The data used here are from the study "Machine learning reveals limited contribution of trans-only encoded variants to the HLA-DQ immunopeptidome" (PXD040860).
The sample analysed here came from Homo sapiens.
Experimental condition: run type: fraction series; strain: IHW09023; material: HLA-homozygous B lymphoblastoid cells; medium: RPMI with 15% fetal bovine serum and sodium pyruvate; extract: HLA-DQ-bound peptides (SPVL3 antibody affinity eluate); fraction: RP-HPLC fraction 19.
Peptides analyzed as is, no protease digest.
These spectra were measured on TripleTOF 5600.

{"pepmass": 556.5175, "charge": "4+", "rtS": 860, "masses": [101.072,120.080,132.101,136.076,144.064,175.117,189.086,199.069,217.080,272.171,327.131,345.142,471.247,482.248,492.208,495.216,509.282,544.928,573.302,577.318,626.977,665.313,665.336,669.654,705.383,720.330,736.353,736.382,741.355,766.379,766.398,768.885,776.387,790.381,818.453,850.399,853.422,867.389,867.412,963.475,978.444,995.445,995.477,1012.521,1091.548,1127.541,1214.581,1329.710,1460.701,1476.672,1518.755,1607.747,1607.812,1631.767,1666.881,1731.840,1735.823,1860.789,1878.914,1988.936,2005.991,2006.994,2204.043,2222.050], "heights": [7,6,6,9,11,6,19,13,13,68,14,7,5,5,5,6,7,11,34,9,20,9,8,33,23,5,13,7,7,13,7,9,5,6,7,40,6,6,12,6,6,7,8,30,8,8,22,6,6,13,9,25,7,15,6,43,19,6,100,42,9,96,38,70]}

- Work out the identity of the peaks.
  175.117 → y1 +R
272.171 → y2 +P
471.247 → y8(2+)
1012.521 → y9 +A
1127.541 → y10 +D
1214.581 → y11 +S
665.313 → y12(2+) +D
1476.672 → y13 +F
544.928 → y14(3+) +R
1731.840 → y15 +V
1878.914 → y16 +F
626.977 → y16(3+)
2006.994 → y17 +Q
669.654 → y17(3+)
217.080 → b2 +DT
345.142 → b3 +Q
492.208 → b4 +F
766.379 → y6-17
853.422 → y7-17
995.477 → y9-17
1988.936 → y17-18
199.069 → b2-18
327.131 → b3-18
189.086 → a2
101.072 → imm Q
120.080 → imm F

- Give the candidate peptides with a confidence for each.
  DTQFVRFDSDAASPREEPR, 99%

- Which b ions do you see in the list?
  b2, b3 and b4.

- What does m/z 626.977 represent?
  The peak at m/z 626.977 is y16(3+): the last 16 residues (FVRFDSDAASPREEPR), charge 3+.